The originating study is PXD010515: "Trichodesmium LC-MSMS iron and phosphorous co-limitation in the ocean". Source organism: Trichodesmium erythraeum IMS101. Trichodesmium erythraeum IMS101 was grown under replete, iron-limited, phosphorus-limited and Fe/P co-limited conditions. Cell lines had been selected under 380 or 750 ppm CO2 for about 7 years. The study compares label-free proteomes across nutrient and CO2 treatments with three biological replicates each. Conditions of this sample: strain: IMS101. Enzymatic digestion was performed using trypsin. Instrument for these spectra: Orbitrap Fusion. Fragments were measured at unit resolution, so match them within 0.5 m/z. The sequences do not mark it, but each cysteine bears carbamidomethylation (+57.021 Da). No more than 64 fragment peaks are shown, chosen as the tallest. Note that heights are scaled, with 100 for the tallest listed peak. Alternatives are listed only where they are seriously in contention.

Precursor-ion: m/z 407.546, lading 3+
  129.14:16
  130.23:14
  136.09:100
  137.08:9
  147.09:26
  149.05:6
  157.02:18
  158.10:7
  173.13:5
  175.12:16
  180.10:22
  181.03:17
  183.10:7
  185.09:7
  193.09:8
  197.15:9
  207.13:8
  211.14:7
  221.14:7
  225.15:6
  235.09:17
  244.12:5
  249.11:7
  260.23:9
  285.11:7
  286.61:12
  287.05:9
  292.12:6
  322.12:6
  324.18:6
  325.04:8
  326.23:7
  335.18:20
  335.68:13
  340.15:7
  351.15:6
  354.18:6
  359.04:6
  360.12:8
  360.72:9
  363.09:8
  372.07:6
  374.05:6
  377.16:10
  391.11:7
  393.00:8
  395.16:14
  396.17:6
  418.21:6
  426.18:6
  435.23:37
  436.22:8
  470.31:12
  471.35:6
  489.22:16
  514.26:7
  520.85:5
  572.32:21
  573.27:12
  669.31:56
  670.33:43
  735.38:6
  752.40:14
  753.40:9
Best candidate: YQLM[+15.9949]PHFLR
Certainty: 98%
Modifications: oxidation on M4 | Theoretical neutral mass: 1219.6172 Da | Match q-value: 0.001 | From protein: peptidylprolyl isomerase (Tery_1353, Q116A8) | Location: 24-32 | Species: Trichodesmium erythraeum | Neutral mass: 1219.616 Da | Order not shown by the fragments: Y1-Q2, L3-M4, F7-L8
Peak assignments: 136.09: imm Y | 669.31: y5 | 435.23: y3 | 572.32: y4 | 335.18: y5 2+ | 157.02: y1-H2O | 175.12: y1 | 286.61: y4 2+ | 377.16: a3 | 325.04: b5 2+ | 436.22: y3 M+1 | 292.12: b2 | 418.21: y3-NH3